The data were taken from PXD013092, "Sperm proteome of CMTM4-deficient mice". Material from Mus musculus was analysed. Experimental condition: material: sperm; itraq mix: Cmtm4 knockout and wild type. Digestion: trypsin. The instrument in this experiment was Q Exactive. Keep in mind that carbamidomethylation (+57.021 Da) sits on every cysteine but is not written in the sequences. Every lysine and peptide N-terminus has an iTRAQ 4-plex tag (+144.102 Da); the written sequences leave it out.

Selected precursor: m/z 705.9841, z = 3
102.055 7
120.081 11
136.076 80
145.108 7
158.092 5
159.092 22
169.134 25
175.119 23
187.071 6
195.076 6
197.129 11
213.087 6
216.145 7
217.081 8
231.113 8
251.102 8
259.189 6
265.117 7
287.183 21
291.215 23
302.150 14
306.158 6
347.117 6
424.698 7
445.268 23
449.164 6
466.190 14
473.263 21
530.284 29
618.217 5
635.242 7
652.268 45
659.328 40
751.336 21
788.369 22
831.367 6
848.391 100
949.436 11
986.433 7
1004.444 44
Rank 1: AAWGEETDYTPVWCMR
Chance of being right: 99%
Formula: C91[13C]3H134N23[15N]O28S2
Precursor mass error: -0.3 ppm
Bond coverage: 14 of 15
Protein match: Uroporphyrinogen decarboxylase (Urod, P70697)
Residues: 22-37
Protein's organism: Mus musculus
Order taken from the database: T7-D8
Explained peaks:
y6	848.391
immonium Y	136.076
y4	652.268
b8	1004.444
b5	659.328
b4	530.284
internal PV-CO	169.134
y1	175.119
a3	445.268
b6	788.369
immonium W	159.092
b3	473.263
b2	287.183
y5	751.336
y3	466.190
y7	949.436
internal PV	197.129
internal TD	217.081
immonium E	102.055
cleaved tag	145.108
y4-NH3	635.242
b1	216.145
b8-H2O	986.433
y6^2	424.698
internal YT	265.117
internal GE	187.071
internal WC	347.117
y3-NH3	449.164
y6-NH3	831.367
a2	259.189
y2	306.158
y1-NH3	158.092